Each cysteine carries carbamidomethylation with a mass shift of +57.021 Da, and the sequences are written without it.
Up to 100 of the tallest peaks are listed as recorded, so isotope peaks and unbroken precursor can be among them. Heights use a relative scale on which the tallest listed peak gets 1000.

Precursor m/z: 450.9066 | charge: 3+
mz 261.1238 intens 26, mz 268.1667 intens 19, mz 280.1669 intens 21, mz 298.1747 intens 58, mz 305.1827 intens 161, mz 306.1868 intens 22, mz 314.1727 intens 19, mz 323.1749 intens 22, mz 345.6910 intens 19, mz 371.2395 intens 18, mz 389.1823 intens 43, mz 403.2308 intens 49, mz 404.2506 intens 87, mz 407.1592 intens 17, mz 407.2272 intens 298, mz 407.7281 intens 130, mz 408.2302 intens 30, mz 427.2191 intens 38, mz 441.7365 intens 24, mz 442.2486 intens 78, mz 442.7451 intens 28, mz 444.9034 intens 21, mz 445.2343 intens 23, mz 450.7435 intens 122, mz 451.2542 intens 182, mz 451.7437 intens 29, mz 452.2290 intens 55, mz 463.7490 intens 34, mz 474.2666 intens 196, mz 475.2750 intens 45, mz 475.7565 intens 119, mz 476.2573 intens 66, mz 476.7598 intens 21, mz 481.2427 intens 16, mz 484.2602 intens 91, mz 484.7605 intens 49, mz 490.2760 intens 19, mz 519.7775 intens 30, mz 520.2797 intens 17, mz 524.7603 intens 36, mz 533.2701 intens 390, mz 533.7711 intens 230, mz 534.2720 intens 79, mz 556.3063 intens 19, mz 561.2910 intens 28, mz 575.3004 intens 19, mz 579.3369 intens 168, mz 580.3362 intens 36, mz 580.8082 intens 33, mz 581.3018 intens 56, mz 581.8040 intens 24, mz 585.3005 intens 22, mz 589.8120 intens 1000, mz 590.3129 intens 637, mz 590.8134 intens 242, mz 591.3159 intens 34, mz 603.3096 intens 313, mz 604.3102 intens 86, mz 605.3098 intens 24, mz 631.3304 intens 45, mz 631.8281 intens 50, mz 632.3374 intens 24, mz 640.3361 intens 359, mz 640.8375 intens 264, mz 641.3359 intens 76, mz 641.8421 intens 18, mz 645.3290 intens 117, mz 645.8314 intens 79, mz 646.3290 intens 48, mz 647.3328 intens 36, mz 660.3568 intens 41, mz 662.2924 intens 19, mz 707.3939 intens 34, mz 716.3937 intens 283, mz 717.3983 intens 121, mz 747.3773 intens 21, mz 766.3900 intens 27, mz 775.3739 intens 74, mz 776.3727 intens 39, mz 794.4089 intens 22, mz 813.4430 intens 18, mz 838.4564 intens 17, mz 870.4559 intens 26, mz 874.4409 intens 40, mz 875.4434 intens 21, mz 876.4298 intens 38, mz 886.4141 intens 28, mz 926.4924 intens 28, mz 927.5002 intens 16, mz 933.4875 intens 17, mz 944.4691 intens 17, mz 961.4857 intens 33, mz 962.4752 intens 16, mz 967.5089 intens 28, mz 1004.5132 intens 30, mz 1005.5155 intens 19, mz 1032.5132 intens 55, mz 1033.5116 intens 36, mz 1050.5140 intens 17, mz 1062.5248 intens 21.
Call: ATLDRFNEVSAK
Confidence: firm
Molecular formula: C58H95N17O20 | Calculated mass: 1349.6939 Da | Precursor error: +3.0 ppm | Matched intensity: 51% | Backbone bonds with an ion: 7 of 11 | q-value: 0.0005 | From protein: Energy-dependent translational throttle protein EttA (mac1, Q1DEU5) | Protein positions: 99-110 | Organism: Myxococcus xanthus | Residues whose order the peaks leave open: F6-E8, S10-K12
Matched peaks: 305.1827 -> y3, 404.2506 -> y4, 794.4089 -> y7, 475.7565 -> y8^2+, 533.2701 -> y9^2+, 589.8120 -> y10^2+, 640.3361 -> y11^2+, 933.4875 -> y8-NH3, 524.7603 -> y9-NH3^2+, 580.8082 -> y10-H2O^2+, 581.3018 -> y10-NH3^2+, 631.3304 -> y11-H2O^2+, 631.8281 -> y11-NH3^2+, 268.1667 -> b3-H2O, 444.9034 -> p-H2O^3+, 445.2343 -> p-NH3^3+, 306.1868 -> y3 M+1, 476.2573 -> y8^2+ M+1, 476.7598 -> y8^2+ M+2, 533.7711 -> y9^2+ M+1, 534.2720 -> y9^2+ M+2, 581.8040 -> y10-NH3^2+ M+1, 590.3129 -> y10^2+ M+1, 590.8134 -> y10^2+ M+2, 591.3159 -> y10^2+ M+3, 640.8375 -> y11^2+ M+1, 641.3359 -> y11^2+ M+2, 641.8421 -> y11^2+ M+3
Probable second peptide in the scan: SPLEAVER/2 at m/z 450.74, with 298.1747 -> b3, 403.2308 -> y3, 427.2191 -> b4, 474.2666 -> y4, 603.3096 -> y5, 716.3937 -> y6, 813.4430 -> y7

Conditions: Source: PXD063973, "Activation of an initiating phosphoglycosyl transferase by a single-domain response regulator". Sample organism: Myxococcus xanthus DK 1622. Conditions of this sample: strain: DK1622 background; material: cells. The proteins were cleaved with trypsin. Peptides were fragmented with HCD and the spectra were recorded on Orbitrap Exploris 480.